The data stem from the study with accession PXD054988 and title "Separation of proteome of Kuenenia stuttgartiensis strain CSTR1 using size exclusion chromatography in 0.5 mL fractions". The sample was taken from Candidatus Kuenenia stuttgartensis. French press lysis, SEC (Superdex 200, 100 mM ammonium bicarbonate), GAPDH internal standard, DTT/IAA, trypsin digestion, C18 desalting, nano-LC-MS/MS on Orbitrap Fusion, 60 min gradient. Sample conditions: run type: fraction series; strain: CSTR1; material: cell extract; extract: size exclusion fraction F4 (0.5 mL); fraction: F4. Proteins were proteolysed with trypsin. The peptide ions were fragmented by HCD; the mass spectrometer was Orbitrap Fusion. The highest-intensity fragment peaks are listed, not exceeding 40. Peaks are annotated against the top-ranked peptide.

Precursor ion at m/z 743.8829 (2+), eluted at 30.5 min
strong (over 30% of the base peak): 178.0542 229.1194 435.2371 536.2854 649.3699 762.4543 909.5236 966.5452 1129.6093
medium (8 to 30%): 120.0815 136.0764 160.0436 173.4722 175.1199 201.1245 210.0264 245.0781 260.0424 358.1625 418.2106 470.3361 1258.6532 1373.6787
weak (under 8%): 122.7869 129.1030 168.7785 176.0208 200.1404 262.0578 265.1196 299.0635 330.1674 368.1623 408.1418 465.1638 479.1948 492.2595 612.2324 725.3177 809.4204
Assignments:
y1	175.12
y3	435.24
y4	536.29
y5	649.37
y6	762.45
y7	909.52
y8	966.55
y9	1129.61
y10	1258.65
y11	1373.68
b2	229.12
b3	358.16
b6	725.32
y3-NH3	418.21
a2	201.12
a3	330.17
DE internal	245.08
YGF internal	368.16
DEY internal	408.14
DEYG internal	465.16
imm(F)	120.08
imm(Y)	136.08
Best candidate: IDEYGFLITPYR - confident, 99%
Chemical formula: C71H103N15O20; Error: +0.6 ppm; Cleavages seen: 10 of 11; Organism: Kuenenia stuttgartiensis; Neutral mass: 1485.751 Da; Cleavage: one end was not made by the enzyme; Stretches of unproven order: P10-Y11